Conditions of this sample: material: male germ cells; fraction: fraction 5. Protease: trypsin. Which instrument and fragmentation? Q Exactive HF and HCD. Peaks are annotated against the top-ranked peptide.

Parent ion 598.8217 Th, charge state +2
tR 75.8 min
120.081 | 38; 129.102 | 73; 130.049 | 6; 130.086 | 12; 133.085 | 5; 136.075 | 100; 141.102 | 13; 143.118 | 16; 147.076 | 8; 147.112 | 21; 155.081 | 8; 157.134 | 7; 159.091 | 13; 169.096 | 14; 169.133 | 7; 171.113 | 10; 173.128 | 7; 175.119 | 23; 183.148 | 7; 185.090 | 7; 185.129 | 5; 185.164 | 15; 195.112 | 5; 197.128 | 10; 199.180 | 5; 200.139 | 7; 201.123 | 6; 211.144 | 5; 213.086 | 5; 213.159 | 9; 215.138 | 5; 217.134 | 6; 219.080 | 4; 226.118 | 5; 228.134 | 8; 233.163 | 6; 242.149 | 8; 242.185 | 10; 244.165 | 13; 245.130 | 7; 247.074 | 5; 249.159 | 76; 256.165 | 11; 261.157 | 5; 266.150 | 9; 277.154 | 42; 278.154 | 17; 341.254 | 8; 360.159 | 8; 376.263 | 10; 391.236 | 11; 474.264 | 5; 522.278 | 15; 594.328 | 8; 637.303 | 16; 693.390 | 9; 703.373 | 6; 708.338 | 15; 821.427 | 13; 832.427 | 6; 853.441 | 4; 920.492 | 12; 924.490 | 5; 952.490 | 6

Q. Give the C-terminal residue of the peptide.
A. Lysine (K)

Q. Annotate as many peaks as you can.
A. 147.112 is y1 +K; 278.154 is y2 +M; 391.236 is y3 +L; 522.278 is y4 +M; 637.303 is y5 +N(+0.98); 708.338 is y6 +A; 821.427 is y7 +L; 920.492 is y8 +V; 277.154 is b2 +YL; 129.102 is y1-H2O; 130.086 is y1-NH3; 249.159 is a2; 157.134 is int. LA-CO; 185.129 is int. LA; 185.164 is int. LV-CO; 213.159 is int. LV; 219.080 is int. N(+0.98)M-CO; 245.130 is int. ML; 247.074 is int. N(+0.98)M; 360.159 is int. N(+0.98)ML; 136.075 is imm(Y)

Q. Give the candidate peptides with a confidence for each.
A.
#1 YLVLAN(+0.98)MLMK (99%)

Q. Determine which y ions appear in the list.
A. y1, y2, y3, y4, y5, y6, y7 and y8.

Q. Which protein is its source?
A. COP9 signalosome complex subunit 2 (Cops2, P61202), residues 279 to 288.

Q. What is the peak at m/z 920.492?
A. Ion: y8. m/z: 920.492. Corresponds to the last 8 residues (VLANMLMK), charge 1+.

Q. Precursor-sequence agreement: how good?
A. The deviation from the calculated m/z of 598.8245 is -4.7 ppm.